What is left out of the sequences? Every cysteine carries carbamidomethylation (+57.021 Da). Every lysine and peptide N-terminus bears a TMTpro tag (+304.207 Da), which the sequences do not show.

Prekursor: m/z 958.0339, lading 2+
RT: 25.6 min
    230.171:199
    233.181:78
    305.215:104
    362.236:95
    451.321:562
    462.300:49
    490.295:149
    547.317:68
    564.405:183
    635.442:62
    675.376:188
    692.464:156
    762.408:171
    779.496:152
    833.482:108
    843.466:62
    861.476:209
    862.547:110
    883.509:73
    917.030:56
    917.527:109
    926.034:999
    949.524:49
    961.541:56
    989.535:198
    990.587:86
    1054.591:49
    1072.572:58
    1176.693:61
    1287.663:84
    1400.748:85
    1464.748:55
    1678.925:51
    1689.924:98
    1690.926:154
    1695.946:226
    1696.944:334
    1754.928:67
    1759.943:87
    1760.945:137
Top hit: GQGQSVQM(ox)SGAIK (secure)
Elemental formula: C68[13C]14H141N19[15N]4O26S
Matched intensity: 70%
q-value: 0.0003
Protein match: TBC1 domain family member 5 (TBC1D5, Q92609)
Location: 685-697
Observed mass: 1914.053 Da
Annotation: 305.215 = tag ion; 362.236 = b1; 451.321 = y1; 462.300 = a2; 490.295 = b2; 547.317 = b3; 564.405 = y2; 635.442 = y3; 675.376 = b4; 692.464 = y4; 762.408 = b5; 779.496 = y5; 833.482 = a6; 843.466 = b6-H2O; 861.476 = b6; 926.034 = precursor-CH4SO 2+; 949.524 = precursor-NH3 2+; 961.541 = a7; 989.535 = b7; 990.587 = y7-CH4SO; 1054.591 = y7; 1072.572 = b8-CH4SO; 1176.693 = y9-CH4SO; 1287.663 = b11-CH4SO; 1400.748 = b12-CH4SO; 1464.748 = b12

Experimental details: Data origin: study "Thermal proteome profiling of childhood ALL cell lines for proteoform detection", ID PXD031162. The sample derives from Homo sapiens. Conditions of this sample: material: cells; health: childhood B cell precursor acute lymphoblastic leukemia; extract: soluble protein after heat treatment; fraction: 57. The digesting enzyme was trypsin. Instrument: Q Exactive HF (fragmentation by HCD).